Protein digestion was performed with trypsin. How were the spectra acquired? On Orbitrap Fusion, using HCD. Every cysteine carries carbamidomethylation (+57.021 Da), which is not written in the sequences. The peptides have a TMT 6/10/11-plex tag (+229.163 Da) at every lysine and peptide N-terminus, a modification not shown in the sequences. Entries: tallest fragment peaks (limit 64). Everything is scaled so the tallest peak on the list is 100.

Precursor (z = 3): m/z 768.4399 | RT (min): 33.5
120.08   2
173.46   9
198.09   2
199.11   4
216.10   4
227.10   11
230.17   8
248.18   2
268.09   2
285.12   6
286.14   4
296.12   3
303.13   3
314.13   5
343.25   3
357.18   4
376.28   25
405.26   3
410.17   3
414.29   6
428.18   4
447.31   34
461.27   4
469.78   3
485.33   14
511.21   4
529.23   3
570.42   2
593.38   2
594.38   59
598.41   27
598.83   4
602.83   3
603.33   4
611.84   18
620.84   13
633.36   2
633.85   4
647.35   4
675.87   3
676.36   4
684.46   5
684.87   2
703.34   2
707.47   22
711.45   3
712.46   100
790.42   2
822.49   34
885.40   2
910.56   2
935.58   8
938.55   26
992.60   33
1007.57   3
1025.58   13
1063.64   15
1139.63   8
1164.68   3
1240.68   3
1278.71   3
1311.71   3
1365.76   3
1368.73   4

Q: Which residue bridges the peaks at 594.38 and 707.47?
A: Gap 113.09: leucine or isoleucine (L/I), residue mass 113.08.

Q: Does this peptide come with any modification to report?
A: Negative.

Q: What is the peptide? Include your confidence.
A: LAALNPESNTAGLDIFAK, probability 0.99

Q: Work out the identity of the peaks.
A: 376.28 is y1, 447.31 is y2, 594.38 is y3, 707.47 is y4, 822.49 is y5, 935.58 is y6, 992.60 is y7, 1063.64 is y8, 1164.68 is y9, 1365.76 is y11, 343.25 is b1, 414.29 is b2, 485.33 is b3, 598.41 is b4, 712.46 is b5, 938.55 is b7, 1025.58 is b8, 1139.63 is b9, 1240.68 is b10, 1311.71 is b11, 1368.73 is b12, 1007.57 is b8-H2O, 570.42 is a4, 684.46 is a5, 910.56 is a7, 198.09 is NT-H2O internal, 199.11 is PE-CO internal, 216.10 is NT internal, 227.10 is PE internal, 285.12 is SNT-H2O internal, 286.14 is GLD internal, 296.12 is PES-H2O internal, 303.13 is SNT internal, 314.13 is PES internal, 357.18 is AGLD internal, 428.18 is NPES internal, 529.23 is PESNT internal, 120.08 is immonium F, 230.17 is cleaved tag